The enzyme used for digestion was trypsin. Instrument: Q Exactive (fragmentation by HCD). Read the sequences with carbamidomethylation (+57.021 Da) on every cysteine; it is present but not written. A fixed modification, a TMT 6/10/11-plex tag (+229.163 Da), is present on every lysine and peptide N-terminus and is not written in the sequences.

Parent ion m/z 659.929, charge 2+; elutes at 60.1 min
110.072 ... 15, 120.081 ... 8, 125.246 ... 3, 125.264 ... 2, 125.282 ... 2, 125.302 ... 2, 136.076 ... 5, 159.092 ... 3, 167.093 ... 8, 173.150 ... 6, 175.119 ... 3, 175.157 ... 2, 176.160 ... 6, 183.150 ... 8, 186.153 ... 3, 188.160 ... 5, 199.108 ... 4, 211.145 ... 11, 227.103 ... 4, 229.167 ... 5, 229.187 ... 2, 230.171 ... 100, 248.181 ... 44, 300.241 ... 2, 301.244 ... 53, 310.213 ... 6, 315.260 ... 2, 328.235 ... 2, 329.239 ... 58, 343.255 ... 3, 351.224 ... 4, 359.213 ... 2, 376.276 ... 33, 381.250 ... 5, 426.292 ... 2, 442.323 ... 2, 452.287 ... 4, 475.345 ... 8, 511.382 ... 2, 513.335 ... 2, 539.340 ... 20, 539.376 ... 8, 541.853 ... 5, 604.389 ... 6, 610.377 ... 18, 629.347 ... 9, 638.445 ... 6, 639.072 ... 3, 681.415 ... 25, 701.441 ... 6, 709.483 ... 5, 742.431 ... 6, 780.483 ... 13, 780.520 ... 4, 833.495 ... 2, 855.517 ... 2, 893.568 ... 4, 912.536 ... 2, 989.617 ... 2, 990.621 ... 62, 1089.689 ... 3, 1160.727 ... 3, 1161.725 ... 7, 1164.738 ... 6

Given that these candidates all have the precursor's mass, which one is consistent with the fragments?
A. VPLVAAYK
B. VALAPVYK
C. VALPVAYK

Option A: VPLVAAYK. How many b and y ions match? 13 for A, 5 for B and 7 for C.

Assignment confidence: secure, 99%
Assignments: 230.171 cleaved tag, 990.621 y7, 329.239 b1, 301.244 a1, 376.276 y1, 681.415 y4, 539.340 y2, 610.377 y3, 780.483 y5, 211.145 int(PL), 183.150 int(PL-CO), 539.376 b3, 310.213 int(PLV), 638.445 b4, 136.076 Y immonium, 381.250 int(PLVA), 709.483 b5, 893.568 y6, 452.287 int(PLVAA), 780.520 b6, 426.292 b2, 511.382 a3